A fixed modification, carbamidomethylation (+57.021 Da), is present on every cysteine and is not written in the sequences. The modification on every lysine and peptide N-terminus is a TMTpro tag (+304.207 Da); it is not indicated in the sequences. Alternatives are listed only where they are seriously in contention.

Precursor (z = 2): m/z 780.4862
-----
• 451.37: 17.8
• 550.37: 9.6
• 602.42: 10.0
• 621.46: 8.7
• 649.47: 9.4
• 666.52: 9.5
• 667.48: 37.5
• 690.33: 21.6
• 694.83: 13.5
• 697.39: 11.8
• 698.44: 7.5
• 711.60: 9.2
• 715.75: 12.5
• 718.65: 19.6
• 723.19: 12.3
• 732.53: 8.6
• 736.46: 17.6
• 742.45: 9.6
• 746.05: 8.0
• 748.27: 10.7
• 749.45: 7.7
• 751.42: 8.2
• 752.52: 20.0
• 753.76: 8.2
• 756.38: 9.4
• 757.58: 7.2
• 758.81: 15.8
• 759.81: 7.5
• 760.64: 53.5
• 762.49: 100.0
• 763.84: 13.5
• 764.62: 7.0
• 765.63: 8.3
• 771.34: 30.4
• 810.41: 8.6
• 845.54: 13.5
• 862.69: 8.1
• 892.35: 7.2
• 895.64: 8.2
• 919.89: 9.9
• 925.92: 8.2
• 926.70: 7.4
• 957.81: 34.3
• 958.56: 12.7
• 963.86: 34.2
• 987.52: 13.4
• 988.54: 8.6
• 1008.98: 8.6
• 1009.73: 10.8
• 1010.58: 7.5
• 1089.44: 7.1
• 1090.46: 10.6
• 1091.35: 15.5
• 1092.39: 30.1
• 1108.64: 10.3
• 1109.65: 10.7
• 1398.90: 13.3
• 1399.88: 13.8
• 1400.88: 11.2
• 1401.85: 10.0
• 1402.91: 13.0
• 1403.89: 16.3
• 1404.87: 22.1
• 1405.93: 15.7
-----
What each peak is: 451.37 y1 +K, 845.54 y5, 958.56 y6 +L, 602.42 b3 +ALL, 715.75 b4 +L, 1109.65 b8, 771.34 prec-H2O++
Top hit: ALLLSSYGK - 90%
Modified residues: only the fixed ones; Molecular formula: C60[13C]14H124N12[15N]4O19; Calculated mass: 1558.9580 Da; Mass error: -0.1 ppm; Bonds covered: 3 of 8; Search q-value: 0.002; From protein: Protein ARV1 (ARV1, Q9H2C2); Position in protein: 182-190; Species: Homo sapiens; Neutral mass: 1558.958 Da; Order not fixed by the main ion series: A1-L3, S5-G8

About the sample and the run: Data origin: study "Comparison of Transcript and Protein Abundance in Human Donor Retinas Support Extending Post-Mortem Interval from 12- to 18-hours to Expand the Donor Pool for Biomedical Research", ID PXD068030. The sample was sourced from Homo sapiens. Experimental condition: material: retina (macular punch inferior to fovea); mixed in multiplex: post-mortem interval 12 h and 18 h, 7 donors; fraction: high pH fraction 40% acetonitrile. For digestion, trypsin was used. Spectra were acquired by CID fragmentation; the instrument was Orbitrap Eclipse. Fragment m/z values are accurate only to about 0.5.